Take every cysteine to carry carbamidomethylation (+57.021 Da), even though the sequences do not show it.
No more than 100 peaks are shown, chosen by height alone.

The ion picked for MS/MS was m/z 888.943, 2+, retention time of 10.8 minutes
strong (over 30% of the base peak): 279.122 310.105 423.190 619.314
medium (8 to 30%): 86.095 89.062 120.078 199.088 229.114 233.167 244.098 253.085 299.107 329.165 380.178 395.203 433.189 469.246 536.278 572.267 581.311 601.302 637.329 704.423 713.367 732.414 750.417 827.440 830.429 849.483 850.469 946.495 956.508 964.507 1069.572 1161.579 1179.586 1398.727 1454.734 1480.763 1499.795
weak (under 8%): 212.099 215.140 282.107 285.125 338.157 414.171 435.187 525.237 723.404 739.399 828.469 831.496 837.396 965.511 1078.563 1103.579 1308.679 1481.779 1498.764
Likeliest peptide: DHGLLTIVDNTFATPY (99%)
Modified residues: none | Calculated mass: 1775.8730 Da | Intensity explained: 67% | Cleavages seen: 12 of 15 | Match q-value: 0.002 | Observed mass: 1775.871 Da | Cleavage: one end was not made by the enzyme | Order taken from the database: D1-H2, F12-A13, P15-Y16
Fragment annotation: 279.12 y2; 380.18 y3; 253.09 b2; 310.11 b3; 423.19 b4; 536.28 b5; 637.33 b6; 750.42 b7; 849.48 b8; 964.51 b9; 1078.56 b10; 1179.59 b11; 1498.76 b14; 433.19 y4-H2O; 619.31 b6-H2O; 732.41 b7-H2O; 831.50 b8-H2O; 946.50 b9-H2O; 1161.58 b11-H2O; 581.31 b11-H2O(2+); 1308.68 b12-H2O; 1480.76 b14-H2O; 282.11 a3; 395.20 a4; 215.14 internal-LT; 86.10 immonium L/I; 120.08 immonium F; 965.51 b9 13C; 1481.78 b14-H2O 13C

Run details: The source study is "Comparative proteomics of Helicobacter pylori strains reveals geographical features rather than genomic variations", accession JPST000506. The sample: organism: Helicobacter pylori. Enzyme: trypsin.